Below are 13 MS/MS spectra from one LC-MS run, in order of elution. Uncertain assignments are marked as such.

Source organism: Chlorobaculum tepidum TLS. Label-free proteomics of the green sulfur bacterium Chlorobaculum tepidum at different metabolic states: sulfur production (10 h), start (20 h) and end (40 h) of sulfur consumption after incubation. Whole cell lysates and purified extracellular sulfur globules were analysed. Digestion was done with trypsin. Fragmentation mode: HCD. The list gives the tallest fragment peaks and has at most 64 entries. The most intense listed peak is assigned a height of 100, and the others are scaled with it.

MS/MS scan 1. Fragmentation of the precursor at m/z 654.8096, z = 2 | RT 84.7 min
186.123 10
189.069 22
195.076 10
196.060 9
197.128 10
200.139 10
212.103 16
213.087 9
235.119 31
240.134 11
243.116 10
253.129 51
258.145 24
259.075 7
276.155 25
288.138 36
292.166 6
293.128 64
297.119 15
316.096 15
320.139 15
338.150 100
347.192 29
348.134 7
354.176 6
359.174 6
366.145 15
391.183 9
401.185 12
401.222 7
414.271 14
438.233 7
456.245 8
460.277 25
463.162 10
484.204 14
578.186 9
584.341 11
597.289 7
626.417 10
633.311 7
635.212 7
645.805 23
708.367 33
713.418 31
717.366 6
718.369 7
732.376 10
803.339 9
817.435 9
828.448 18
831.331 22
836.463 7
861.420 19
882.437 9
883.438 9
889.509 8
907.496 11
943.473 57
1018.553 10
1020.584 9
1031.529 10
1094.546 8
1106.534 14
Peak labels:
- y2, 276.155
- y3, 391.183
- y5, 633.311
- y6, 732.376
- y7, 861.420
- y9, 1031.529
- y2-H2O, 258.145
- b2-CH4SO, 213.087
- b2-H2O, 259.075
- b3-H2O, 316.096
Putative peptide: EM(+15.99)GIEVEIDEK via the M+1 peak
Est. probability: 0.90
Other contenders: -
Theoretical neutral mass: 1306.5962 Da | Protein's organism: Chlorobaculum tepidum

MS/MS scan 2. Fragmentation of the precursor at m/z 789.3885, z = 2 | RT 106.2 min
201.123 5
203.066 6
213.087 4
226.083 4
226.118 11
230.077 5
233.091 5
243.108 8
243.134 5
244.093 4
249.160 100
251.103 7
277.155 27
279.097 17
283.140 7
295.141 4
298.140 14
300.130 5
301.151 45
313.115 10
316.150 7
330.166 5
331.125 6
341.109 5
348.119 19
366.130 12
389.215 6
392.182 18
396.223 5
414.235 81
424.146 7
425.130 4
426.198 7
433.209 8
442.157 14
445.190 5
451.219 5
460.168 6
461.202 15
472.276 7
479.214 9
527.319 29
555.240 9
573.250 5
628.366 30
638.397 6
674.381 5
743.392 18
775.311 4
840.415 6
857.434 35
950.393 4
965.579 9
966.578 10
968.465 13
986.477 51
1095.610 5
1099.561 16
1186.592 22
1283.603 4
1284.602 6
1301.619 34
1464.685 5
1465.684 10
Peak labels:
- y3, 301.151
- y4, 414.235
- y5, 527.319
- y6, 628.366
- y7, 743.392
- y8, 857.434
- y9, 986.477
- y10, 1099.561
- y11, 1186.592
- y12, 1301.619
- y13, 1464.685
- b2, 277.155
- b3, 392.182
- b4, 479.214
- y3-H2O, 283.140
- y4-H2O, 396.223
- y8-NH3, 840.415
- y9-H2O, 968.465
- y12-H2O, 1283.603
- y12-NH3, 1284.602
- b4-H2O, 461.202
- a2, 249.160
- a4, 451.219
- internal SI, 201.123
- internal DS, 203.066
- internal EN-H2O, 226.083
- internal ND, 230.077
- internal IE, 243.134
- internal EN, 244.093
- internal YD-CO, 251.103
- internal YD, 279.097
- internal DSI-H2O, 298.140
- internal NDT-H2O, 313.115
- internal DSI, 316.150
- internal SIE, 330.166
- internal NDT, 331.125
- internal YDS-H2O, 348.119
- internal YDS, 366.130
- internal DSIE, 445.190
- internal ENDT, 460.168
Putative peptide: IYDSIENDTIIN(-17.03)GK
Est. probability: 0.75
Other contenders: -

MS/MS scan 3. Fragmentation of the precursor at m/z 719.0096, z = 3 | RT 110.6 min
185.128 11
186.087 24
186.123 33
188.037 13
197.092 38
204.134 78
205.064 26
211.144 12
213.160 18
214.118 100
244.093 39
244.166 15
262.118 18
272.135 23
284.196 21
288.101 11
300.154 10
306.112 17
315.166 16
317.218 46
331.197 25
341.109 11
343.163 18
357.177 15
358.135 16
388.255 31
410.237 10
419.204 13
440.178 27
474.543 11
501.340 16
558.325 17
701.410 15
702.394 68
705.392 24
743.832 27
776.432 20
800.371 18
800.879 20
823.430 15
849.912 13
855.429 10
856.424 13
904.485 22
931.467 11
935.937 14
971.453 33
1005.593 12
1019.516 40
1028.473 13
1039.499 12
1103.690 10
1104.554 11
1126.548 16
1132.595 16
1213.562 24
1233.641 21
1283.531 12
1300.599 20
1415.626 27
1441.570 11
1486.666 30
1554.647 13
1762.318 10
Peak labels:
- y2, 204.134
- y3, 317.218
- y4, 388.255
- y5, 501.340
- y8, 823.430
- y10, 1039.499
- y11, 1126.548
- y12, 1213.562
- y13, 1300.599
- y14, 1415.626
- y15, 1486.666
- y15(2+), 743.832
- y16(2+), 800.371
- y17(2+), 849.912
- y19(2+), 935.937
- y20(2+), 971.453
- y21(2+), 1028.473
- b2, 214.118
- b9, 855.429
- b2-NH3, 197.092
- b5-NH3, 440.178
- a2, 186.123
- internal LA, 185.128
- internal NA, 186.087
- internal VL, 213.160
- internal AGD, 244.093
- internal VLA, 284.196
- internal LAD, 300.154
- internal AGDV, 343.163
- internal NAGD, 358.135
- y16(2+) iso1, 800.879
Putative peptide: VNAGDVLADSSSTDNGELALGK, carrying a sodium ion in place of a proton (+21.982 Da) at an undetermined site
Est. probability: 0.90
Other contenders: -
Protein's organism: Chlorobaculum tepidum

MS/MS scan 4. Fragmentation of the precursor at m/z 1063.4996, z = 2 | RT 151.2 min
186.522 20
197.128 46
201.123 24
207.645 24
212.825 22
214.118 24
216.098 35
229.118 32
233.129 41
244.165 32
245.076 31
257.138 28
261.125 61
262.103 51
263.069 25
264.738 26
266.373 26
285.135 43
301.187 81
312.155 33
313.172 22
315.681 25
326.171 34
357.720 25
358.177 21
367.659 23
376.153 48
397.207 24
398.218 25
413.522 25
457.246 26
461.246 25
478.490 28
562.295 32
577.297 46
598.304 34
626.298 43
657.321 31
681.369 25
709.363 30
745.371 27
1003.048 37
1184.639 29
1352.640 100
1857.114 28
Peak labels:
- y2, 244.165
- y3, 301.187
- y5, 577.297
- y12, 1352.640
- b2, 261.125
- b3, 376.153
- b5, 626.298
- b2-CH4SO, 197.128
- b3-CH4SO, 312.155
- b5-CH4SO, 562.295
- b6-CH4SO, 709.363
- a2, 233.129
- a5, 598.304
- internal IHF, 398.218
Putative peptide: LM(+15.99)DIHFPDTYLADFEGPK via the M+1 peak
Est. probability: 0.85
Other contenders: -
Theoretical neutral mass: 2123.9874 Da | Protein's organism: Chlorobaculum tepidum

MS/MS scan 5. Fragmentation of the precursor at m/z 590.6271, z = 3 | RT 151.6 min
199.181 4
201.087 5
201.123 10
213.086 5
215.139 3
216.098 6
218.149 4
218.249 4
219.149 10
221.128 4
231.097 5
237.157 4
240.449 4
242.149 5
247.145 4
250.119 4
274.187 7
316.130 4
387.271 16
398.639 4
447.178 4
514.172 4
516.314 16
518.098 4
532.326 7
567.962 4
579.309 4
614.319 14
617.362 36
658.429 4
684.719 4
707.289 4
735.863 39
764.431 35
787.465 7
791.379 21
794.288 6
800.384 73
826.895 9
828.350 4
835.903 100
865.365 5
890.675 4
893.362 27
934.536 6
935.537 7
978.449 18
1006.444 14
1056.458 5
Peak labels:
- y2, 274.187
- y3, 387.271
- y4, 516.314
- y5, 617.362
- y6, 764.431
- y8, 934.536
- y11(2+), 614.319
- y13(2+), 735.863
- y14(2+), 800.384
- y15(2+), 835.903
- b9, 893.362
- b10, 1006.444
- y14-H2O(2+), 791.379
- y15-H2O(2+), 826.895
- a9, 865.365
- a10, 978.449
- internal AE, 201.087
- internal TE-H2O, 213.086
- internal TE, 231.097
Putative peptide: VAENEAAEGLFTELVR plus a sodium ion in place of a proton (+21.982 Da), site not determined
Est. probability: 0.90
Other contenders: -
Protein's organism: Chlorobaculum tepidum

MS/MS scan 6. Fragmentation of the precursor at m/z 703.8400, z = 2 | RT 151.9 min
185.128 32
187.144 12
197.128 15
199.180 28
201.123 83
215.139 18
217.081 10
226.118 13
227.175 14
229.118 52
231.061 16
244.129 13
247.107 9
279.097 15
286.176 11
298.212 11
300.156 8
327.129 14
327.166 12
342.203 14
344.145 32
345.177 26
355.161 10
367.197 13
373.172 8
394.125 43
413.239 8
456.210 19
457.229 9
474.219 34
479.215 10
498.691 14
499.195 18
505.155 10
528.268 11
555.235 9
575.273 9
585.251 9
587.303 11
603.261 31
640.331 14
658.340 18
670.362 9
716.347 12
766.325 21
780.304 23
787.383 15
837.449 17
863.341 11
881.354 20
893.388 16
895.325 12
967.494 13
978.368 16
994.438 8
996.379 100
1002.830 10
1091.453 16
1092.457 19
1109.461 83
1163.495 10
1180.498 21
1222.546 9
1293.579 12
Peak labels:
- y2, 247.107
- y8, 893.388
- y9, 994.438
- y10, 1109.461
- y10(2+), 555.235
- y11, 1222.546
- y12, 1293.579
- b2, 185.128
- b3, 298.212
- b4, 413.239
- y10-H2O, 1091.453
- y11-NH3(2+), 603.261
- y10-H2O iso1, 1092.457
Putative peptide: LAIDTARANSM(+15.99)PM
Est. probability: 0.85
Other contenders: LAIDTARANSMPM(+15.99) (0.10)
Theoretical neutral mass: 1405.6694 Da | Protein's organism: Chlorobaculum tepidum

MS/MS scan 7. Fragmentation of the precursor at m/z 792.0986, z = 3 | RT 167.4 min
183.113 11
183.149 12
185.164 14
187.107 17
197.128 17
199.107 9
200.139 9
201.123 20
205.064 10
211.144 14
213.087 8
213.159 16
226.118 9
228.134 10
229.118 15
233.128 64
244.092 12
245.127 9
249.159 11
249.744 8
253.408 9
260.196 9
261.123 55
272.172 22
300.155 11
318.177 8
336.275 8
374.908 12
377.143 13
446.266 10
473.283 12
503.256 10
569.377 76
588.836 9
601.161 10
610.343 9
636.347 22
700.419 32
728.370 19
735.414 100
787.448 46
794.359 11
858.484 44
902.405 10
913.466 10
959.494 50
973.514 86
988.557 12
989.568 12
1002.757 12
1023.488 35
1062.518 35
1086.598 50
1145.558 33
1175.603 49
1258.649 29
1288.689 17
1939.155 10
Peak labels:
- y5, 569.377
- y6, 700.419
- y7, 787.448
- y8, 858.484
- y9, 973.514
- y10, 1086.598
- b6, 636.347
- b7, 735.414
- b10, 1062.518
- b11, 1175.603
- b12, 1288.689
- internal VP, 197.128
- internal NL-CO, 200.139
- internal DI-CO, 201.123
- internal PN(+0.98), 213.087
- internal NL, 228.134
- internal DI, 229.118
- internal IDA, 300.155
Putative peptide: GITNLHVPN(+0.98)DIIIDASMPVVVR
Est. probability: 0.85
Other contenders: -
Theoretical neutral mass: 2373.2726 Da | Protein's organism: Chlorobaculum tepidum

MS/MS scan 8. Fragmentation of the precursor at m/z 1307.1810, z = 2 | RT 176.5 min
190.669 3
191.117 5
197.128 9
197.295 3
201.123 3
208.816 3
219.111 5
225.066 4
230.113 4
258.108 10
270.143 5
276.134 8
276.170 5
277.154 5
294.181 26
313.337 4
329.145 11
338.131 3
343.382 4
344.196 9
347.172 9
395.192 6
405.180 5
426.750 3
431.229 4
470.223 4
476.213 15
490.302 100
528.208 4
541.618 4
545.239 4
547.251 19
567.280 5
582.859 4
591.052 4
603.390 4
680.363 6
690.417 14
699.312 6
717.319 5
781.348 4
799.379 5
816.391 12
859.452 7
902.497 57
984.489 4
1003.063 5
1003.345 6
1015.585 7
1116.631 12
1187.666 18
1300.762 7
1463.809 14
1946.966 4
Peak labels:
- y2, 294.181
- y4, 490.302
- y5, 603.390
- y6, 690.417
- y8, 902.497
- y9, 1015.585
- y10, 1116.631
- y11, 1187.666
- y12, 1300.762
- y13, 1463.809
- b2, 219.111
- b3, 347.172
- b4, 476.213
- b5, 547.251
- y2-H2O, 276.170
- y2-NH3, 277.154
- b7-H2O, 717.319
- b8-H2O, 816.391
- a2, 191.117
- internal PV, 197.128
- internal TV, 201.123
- internal QE-CO, 230.113
- internal QE, 258.108
- internal FQ, 276.134
- internal QEA, 329.145
- internal PVF, 344.196
- internal FQE, 405.180
Putative peptide: AFQEASTVESVYIATLPDSIPVFK via the M+1 peak
Est. probability: 0.99
Other contenders: -
Theoretical neutral mass: 2611.3421 Da | Protein's organism: Chlorobaculum tepidum

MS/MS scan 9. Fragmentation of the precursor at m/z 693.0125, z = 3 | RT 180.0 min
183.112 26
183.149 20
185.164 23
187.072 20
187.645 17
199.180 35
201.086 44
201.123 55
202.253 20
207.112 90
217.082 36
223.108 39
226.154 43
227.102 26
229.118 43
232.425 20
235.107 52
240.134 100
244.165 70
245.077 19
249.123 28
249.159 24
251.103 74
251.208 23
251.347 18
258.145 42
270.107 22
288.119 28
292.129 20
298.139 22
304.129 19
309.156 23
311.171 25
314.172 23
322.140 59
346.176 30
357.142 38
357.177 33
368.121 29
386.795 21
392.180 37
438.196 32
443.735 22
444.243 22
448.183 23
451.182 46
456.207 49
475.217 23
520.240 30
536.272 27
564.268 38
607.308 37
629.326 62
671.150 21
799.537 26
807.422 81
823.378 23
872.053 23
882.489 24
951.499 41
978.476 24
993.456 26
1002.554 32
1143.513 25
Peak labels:
- y2, 244.165
- y4, 444.243
- y5, 607.308
- y7, 807.422
- b3, 288.119
- b10, 993.456
- y2-H2O, 226.154
- b3-H2O, 270.107
- b4-H2O, 357.142
- b5-H2O, 456.207
Putative peptide: SAESVYAGLDYILSYAEKP via the M+1 peak
Est. probability: 0.90
Other contenders: -
Theoretical neutral mass: 2075.0099 Da | Protein's organism: Chlorobaculum tepidum

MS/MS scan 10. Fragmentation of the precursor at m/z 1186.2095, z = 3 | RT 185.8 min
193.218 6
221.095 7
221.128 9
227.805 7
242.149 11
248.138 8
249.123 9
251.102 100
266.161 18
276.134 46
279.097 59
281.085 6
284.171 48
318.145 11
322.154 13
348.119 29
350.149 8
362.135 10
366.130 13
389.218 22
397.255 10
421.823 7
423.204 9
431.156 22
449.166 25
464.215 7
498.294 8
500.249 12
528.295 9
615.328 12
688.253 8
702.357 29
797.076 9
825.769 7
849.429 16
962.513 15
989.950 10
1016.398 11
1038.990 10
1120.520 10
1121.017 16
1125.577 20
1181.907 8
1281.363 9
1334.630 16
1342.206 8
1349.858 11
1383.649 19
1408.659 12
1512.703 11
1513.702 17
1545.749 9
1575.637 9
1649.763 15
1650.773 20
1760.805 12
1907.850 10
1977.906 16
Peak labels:
- y2, 284.171
- y3, 397.255
- y4, 528.295
- y5, 615.328
- y6, 702.357
- y7, 849.429
- y8, 962.513
- y9, 1125.577
- y11, 1383.649
- y12, 1512.703
- y13, 1649.763
- y16, 1977.906
- y17(2+), 1038.990
- y18(2+), 1120.520
- y21(2+), 1334.630
- b2, 279.097
- b3, 366.130
- b15, 1907.850
- y2-H2O, 266.161
- y14-NH3, 1760.805
- b3-H2O, 348.119
- b4-H2O, 449.166
- a2, 251.102
- internal TF-CO, 221.128
- internal FQ-CO, 248.138
- internal TF, 249.123
- internal FQ, 276.134
- internal WY-CO, 322.154
- internal WY, 350.149
- internal QFL, 389.218
- internal FQF, 423.204
- internal STFQ, 464.215
- y18(2+) iso1, 1121.017
- y12 iso1, 1513.702
- y13 iso1, 1650.773
Putative peptide: DYSTFQFLQ(+0.98)WYVAEQHEEEYLFSSMLHK
Est. probability: 0.50
Other contenders: DYSTFQFLQWYVAEQHEEEYLFSSMLHK via the M+1 peak (0.35); DYSTFQFLQWYVAEQ(+0.98)HEEEYLFSSMLHK (0.05)
Protein's organism: Chlorobaculum tepidum

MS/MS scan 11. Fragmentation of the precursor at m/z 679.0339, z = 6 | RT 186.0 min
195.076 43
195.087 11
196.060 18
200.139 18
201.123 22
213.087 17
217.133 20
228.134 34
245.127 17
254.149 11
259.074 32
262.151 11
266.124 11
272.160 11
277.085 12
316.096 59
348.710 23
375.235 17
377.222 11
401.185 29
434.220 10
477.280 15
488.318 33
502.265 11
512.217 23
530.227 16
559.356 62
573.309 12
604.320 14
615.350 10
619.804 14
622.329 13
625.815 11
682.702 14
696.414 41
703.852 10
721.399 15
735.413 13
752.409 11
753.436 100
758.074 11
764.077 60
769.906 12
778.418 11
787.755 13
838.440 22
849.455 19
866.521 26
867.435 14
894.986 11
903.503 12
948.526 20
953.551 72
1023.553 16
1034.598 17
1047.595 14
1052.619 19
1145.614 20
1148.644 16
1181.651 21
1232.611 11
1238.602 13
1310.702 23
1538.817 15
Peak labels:
- y2, 262.151
- y3, 375.235
- y4, 488.318
- y5, 559.356
- y6, 696.414
- y6(2+), 348.710
- y7, 753.436
- y7(2+), 377.222
- y8, 866.521
- y9, 953.551
- y9(2+), 477.280
- y10, 1052.619
- y12, 1310.702
- y14, 1538.817
- y14(2+), 769.906
- y15(2+), 838.440
- y16(2+), 894.986
- y18(2+), 1023.553
- y18(3+), 682.702
- y20(2+), 1145.614
- y20(3+), 764.077
- y21(3+), 787.755
- b2, 277.085
- y2-NH3, 245.127
- b2-CH4SO, 213.087
- b2-H2O, 259.074
- b3-H2O, 316.096
- b5-H2O, 530.227
- b13-H2O(2+), 625.815
- internal GH, 195.087
- internal LN-CO, 200.139
- internal TV, 201.123
- internal LN, 228.134
- internal GLT-H2O, 254.149
- internal AGH, 266.124
- internal GLT, 272.160
- internal PFKE, 502.265
- internal PFKEL, 615.350
- internal PFKELH, 752.409
Putative peptide: EM(+15.99)GLTVVAGHGLSVLNIAPFKELHDIEEVSIGHAIISR via the M+1 peak
Est. probability: 0.85
Other contenders: -
Theoretical neutral mass: 4067.1514 Da | Protein's organism: Chlorobaculum tepidum

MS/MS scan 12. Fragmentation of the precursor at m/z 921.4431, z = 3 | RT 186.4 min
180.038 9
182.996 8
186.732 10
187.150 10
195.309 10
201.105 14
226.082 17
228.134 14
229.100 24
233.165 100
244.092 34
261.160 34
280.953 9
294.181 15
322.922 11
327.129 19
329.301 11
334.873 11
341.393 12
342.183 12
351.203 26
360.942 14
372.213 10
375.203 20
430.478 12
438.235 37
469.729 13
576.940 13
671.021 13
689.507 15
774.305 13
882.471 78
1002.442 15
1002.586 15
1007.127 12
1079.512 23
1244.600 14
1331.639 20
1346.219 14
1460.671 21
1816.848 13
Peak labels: none
Putative peptide: no reliable match

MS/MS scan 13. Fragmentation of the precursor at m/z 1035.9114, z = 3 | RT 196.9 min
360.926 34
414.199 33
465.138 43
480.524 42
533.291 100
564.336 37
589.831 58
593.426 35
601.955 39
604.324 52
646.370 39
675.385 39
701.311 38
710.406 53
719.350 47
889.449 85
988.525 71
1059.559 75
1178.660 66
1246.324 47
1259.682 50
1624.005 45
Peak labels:
- y6, 604.324
- y7, 719.350
- y9, 889.449
- y10, 988.525
- y11, 1059.559
- y13, 1259.682
- b10(2+), 533.291
- b11, 1178.660
- b11(2+), 589.831
- b12(2+), 646.370
- b14(2+), 710.406
Putative peptide: HLIM(+15.99)PATTIALLGAIEALLSAVVADGMIGAR via the M+1 peak
Est. probability: 0.85
Other contenders: -
Theoretical neutral mass: 3103.7137 Da | Protein's organism: Chlorobaculum tepidum